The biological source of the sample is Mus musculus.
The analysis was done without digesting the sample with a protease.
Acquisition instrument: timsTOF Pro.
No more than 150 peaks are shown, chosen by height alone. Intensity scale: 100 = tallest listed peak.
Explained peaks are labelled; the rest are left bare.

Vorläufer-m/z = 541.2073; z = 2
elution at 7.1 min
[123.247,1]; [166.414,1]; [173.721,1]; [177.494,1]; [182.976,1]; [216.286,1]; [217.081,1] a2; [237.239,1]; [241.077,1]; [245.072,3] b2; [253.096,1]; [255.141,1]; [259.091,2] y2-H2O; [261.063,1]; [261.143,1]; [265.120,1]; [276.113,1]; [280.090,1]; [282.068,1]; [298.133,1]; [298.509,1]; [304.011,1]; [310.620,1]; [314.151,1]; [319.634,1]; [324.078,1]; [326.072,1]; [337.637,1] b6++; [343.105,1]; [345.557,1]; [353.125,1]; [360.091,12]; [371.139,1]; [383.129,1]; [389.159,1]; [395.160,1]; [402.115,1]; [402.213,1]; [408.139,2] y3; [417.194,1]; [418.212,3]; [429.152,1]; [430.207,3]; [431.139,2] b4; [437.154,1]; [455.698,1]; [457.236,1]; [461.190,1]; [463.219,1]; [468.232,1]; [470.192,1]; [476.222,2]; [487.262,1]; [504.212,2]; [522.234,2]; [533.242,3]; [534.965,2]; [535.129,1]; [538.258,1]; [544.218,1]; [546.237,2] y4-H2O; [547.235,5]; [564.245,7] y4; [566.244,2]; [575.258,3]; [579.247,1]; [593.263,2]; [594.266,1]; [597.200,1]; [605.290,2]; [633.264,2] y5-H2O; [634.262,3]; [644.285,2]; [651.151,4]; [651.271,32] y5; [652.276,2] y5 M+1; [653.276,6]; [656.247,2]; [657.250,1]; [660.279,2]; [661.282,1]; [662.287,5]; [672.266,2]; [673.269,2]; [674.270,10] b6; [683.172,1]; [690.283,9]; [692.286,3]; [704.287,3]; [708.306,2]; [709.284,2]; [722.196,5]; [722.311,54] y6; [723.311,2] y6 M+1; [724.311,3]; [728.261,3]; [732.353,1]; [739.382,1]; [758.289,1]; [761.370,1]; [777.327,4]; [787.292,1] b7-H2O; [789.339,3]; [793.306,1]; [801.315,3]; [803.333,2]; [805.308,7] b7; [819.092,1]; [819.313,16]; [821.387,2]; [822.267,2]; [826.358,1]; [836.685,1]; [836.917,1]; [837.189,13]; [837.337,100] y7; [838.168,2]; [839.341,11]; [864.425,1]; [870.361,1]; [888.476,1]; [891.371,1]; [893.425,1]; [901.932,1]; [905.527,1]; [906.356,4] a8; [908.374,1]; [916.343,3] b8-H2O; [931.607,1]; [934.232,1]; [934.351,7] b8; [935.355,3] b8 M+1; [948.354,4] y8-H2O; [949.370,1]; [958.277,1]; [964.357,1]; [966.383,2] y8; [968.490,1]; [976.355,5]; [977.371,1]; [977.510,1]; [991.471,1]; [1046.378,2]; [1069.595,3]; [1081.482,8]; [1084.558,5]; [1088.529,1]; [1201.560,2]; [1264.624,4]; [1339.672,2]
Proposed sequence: DEDASRMEE, 0.99
Modified residues: none
Bond coverage: 8 of 8
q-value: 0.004
Protein: Heat shock protein HSP 90-beta (Hsp90ab1, P11499)
Protein positions: 714-722
Protein's organism: Mus musculus
Precursor neutral mass: 1080.400 Da